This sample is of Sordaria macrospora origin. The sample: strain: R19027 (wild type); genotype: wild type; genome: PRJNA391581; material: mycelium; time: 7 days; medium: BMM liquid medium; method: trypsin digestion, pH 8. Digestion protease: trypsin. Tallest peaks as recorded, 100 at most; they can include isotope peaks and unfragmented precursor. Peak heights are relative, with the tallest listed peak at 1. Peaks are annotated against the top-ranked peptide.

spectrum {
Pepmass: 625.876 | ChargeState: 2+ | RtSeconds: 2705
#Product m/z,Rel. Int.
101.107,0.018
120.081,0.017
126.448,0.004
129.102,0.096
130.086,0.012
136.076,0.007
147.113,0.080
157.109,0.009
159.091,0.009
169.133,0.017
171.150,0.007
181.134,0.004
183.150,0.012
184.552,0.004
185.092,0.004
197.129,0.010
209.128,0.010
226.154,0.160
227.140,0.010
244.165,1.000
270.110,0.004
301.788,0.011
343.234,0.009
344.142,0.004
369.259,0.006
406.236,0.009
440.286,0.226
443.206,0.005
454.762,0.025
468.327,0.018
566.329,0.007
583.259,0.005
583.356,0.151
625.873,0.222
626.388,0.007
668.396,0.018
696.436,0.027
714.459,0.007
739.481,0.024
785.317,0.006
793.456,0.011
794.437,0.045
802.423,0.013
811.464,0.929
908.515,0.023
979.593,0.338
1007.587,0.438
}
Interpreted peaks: 147.113 y1+ +K; 244.165 y2+ +P; 343.234 y3+ +V; 440.286 y4+ +P; 668.396 y6+ +LD; 369.259 b3+ +RLV; 468.327 b4+ +V; 583.356 b5+ +D; 696.436 b6+ +L; 811.464 b7+ +D; 406.236 b7++; 908.515 b8+ +P; 454.762 b8++; 1007.587 b9+ +V; 129.102 y1-H2O+; 130.086 y1-NH3+; 226.154 y2-H2O+; 227.140 y2-NH3+; 566.329 b5-NH3+; 793.456 b7-H2O+; 794.437 b7-NH3+; 979.593 a9+; 625.873 precursor++; 169.133 internal PV-CO; 197.129 internal PV; 344.142 internal DLD; 101.107 imm. K
Call: RLVVDLDPVPK
ID confidence: 99%
Could also be: none close
Molecular formula: C57H99N15O16; Monoisotopic mass: 1249.7394 Da; Matched intensity: 96%; Cleavages seen: 8 of 10; From protein: Phosphopantothenate-cysteine ligase (SMACR_05243, A0A8S8ZTD0); Residues: 273-283; Organism: Sordaria macrospora; Observed mass: 1249.737 Da